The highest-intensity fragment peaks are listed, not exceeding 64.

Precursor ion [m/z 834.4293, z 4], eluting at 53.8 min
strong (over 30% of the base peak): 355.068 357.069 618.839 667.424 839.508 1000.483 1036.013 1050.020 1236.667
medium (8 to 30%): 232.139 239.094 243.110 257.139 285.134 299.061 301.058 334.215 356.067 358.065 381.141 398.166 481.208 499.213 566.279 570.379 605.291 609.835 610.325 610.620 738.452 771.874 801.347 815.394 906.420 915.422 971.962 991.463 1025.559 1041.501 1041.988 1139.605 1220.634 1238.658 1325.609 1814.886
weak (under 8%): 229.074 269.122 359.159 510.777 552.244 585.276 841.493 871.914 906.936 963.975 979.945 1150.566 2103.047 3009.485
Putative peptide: HFSVNTDYPRPVQSNSLGVPNGETAPPLKGR [0.99]
Chemical formula: C146H228N44O46
Error: +0.8 ppm
Explained intensity: 70%
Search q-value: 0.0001
Source protein: Tudor domain-containing protein 3 (Tdrd3, Q91W18)
Neutral mass: 3333.688 Da
Fragment matches: {"618.839": "y12^2", "1236.667": "y12", "667.424": "y6", "1050.020": "b19^2", "1000.483": "b18^2", "839.508": "y8", "285.134": "b2", "915.422": "b16^2", "334.215": "y6^2", "738.452": "y7", "801.347": "b7", "1041.501": "b19-NH3^2", "610.325": "y12-NH3^2", "1025.559": "y10", "257.139": "a2", "991.463": "b18-H2O^2", "398.166": "int PNGE", "906.420": "b16-H2O^2", "570.379": "y5", "609.835": "y12-H2O^2", "971.962": "b17^2", "1139.605": "y11", "610.620": "b16^3", "232.139": "y2", "499.213": "int PNGET", "585.276": "b5", "871.914": "b15^2", "269.122": "int PNG"}

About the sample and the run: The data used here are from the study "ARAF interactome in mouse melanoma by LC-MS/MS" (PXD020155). Material from Mus musculus was analysed. Conditions of this sample: strain: NRAS-mutated mouse melanoma cells; material: cultured melanoma cells; medium: HAM F-12 with 10% fetal bovine serum; extract: anti-ARAF immunoprecipitation, on-bead tryptic digest. Proteins were digested with trypsin. Acquisition: HCD on Q Exactive HF-X.